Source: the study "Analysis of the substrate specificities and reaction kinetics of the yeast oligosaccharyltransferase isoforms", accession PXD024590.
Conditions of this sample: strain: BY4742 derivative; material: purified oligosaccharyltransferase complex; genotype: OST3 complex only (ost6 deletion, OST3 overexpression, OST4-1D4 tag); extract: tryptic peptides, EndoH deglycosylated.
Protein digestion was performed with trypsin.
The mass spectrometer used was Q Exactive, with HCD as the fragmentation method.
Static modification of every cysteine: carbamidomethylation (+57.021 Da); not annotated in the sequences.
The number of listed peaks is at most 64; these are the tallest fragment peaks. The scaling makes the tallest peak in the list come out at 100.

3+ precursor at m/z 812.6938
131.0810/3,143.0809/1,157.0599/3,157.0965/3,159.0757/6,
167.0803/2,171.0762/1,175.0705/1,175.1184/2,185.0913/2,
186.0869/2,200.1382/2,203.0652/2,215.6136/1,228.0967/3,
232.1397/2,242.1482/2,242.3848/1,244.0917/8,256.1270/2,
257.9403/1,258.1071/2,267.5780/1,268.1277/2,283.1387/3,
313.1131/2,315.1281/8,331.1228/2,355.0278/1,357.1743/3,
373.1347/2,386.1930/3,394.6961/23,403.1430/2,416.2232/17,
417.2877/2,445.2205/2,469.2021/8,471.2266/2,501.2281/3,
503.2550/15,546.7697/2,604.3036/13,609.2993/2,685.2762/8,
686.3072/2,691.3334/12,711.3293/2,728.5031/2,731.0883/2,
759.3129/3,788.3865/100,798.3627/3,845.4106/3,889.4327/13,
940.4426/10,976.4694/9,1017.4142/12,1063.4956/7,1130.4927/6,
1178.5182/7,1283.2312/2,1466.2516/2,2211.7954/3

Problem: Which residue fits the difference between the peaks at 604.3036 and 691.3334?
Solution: The gap amounts to 87.0298; the matching residue is serine (S) at residue mass 87.0320.

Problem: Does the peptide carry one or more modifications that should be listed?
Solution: No modifications to list.

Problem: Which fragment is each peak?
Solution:
a2	131.0810
internal SS-H2O	157.0599
internal SP-CO	157.0965
b2	159.0757
internal SP-H2O	167.0803
internal SS	175.0705
y1	175.1184
internal SP	185.0913
internal AN	186.0869
internal DS	203.0652
b3-H2O	228.0967
y2	232.1397
internal IQ	242.1482
internal QD	244.0917
internal SPA	256.1270
internal PAN	283.1387
internal QDS-H2O	313.1131
b4-H2O	315.1281
internal QDS	331.1228
internal DIQ	357.1743
y8 2+	394.6961
internal ADTD	403.1430
y4	416.2232
y9 2+	445.2205
internal PANAD	469.2021
b6	501.2281
y5	503.2550
y6	604.3036
b8	686.3072
y7	691.3334
y8	788.3865
y9	889.4327
y10	976.4694
b11	1017.4142
y11	1063.4956
b12	1130.4927
y12	1178.5182

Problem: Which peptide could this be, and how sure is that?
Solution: SASSPANADTDIQDSSTPSTSPSGR
Posterior probability: 99%

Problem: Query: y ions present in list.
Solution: y1, y2, y4, y5, y6, y7, y8, y9, y10, y11 and y12.

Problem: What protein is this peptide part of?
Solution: Uncharacterized protein YEL043W (YEL043W, P32618), residues 910 to 934.

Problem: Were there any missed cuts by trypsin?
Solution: It has none.